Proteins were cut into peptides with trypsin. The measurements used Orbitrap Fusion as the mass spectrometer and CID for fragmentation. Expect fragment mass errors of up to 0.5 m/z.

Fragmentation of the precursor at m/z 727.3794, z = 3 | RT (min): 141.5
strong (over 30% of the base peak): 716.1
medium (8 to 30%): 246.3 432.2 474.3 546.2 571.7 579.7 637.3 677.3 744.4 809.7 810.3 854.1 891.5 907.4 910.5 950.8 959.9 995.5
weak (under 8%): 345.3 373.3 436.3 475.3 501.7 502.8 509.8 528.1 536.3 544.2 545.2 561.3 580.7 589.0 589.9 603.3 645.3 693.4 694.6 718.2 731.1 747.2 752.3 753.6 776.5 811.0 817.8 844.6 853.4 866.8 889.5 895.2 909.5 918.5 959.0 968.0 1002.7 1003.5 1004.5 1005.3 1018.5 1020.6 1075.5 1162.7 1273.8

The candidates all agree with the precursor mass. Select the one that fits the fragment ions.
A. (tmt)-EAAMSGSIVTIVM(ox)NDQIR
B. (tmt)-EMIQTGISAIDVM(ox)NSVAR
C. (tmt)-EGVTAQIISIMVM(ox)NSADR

Choice B, (tmt)-EMIQTGISAIDVM(ox)NSVAR. b and y ions matched to peaks: 8 for A, 13 for B and 1 for C.

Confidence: fairly high, 85%
Runners-up: (tmt)-EM(ox)IQTGISAIDVMNSVAR [very low, 10%]
Matched peaks, taking the likeliest candidate: {"b10^2+ or y12-H2O^2+": 637.3, "b12^2+": 744.4, "y5": 546.2, "y2": 246.3, "y8": 907.4, "y4": 432.2, "b7": 1002.7, "y3": 345.3, "b15^2+": 918.5, "y9": 1020.6, "b15-H2O^2+": 909.5, "y6": 693.4, "b7 isotope": 1003.5, "b10": 1273.8, "b16^2+": 968.0, "b3": 603.3}